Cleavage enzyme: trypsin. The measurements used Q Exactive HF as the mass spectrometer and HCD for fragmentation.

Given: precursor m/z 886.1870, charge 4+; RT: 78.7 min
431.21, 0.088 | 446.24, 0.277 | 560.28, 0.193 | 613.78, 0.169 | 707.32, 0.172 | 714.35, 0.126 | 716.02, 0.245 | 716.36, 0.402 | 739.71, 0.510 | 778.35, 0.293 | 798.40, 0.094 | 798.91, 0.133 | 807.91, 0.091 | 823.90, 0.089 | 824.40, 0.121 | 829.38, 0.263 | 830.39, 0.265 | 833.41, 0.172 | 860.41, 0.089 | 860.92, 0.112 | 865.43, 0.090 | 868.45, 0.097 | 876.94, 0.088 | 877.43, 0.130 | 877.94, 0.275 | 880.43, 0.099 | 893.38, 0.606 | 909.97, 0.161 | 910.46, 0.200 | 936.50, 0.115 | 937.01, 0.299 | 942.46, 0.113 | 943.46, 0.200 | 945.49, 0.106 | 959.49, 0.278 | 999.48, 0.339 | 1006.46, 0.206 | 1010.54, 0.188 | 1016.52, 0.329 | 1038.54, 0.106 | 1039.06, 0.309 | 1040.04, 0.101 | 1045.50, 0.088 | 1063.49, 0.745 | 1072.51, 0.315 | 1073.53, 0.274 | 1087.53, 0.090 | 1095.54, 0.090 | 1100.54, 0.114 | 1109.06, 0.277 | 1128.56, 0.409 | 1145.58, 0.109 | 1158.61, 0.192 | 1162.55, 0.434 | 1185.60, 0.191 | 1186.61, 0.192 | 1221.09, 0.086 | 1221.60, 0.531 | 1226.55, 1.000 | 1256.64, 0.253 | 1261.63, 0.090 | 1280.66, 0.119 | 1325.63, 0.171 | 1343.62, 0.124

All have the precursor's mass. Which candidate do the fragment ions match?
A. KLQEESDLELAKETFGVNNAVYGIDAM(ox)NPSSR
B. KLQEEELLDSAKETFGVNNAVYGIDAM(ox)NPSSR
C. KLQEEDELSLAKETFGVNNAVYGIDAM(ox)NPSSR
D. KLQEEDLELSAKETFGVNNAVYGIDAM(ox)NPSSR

KLQEESDLELAKETFGVNNAVYGIDAM(ox)NPSSR, listed as A.

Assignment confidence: firm, 99%
Assigned peaks: y4 = 446.24; y5 = 560.28; y11++ = 613.78; y6 = 707.32; b19+++ = 716.02; b19+++ M+1 = 716.36; b20+++ = 739.71; y7 = 778.35; b14-H2O++ = 798.91; b14++ = 807.91; y8-CH4SO = 829.38; b7 = 830.39; y8 = 893.38; b16++ = 909.97; b16++ M+1 = 910.46; y9-CH4SO = 942.46; b8 = 943.46; b17++ = 959.49; y10-CH4SO = 999.48; y9 = 1006.46; b18++ = 1016.52; y10 = 1063.49; b9 = 1072.51; b19++ = 1073.53; b20-NH3++ = 1100.54; b20++ = 1109.06; b21++ = 1158.61; y11-CH4SO = 1162.55; b10 = 1185.60; b10 M+1 = 1186.61; y11 = 1226.55; b11 = 1256.64; y12-CH4SO = 1261.63; y12 = 1325.63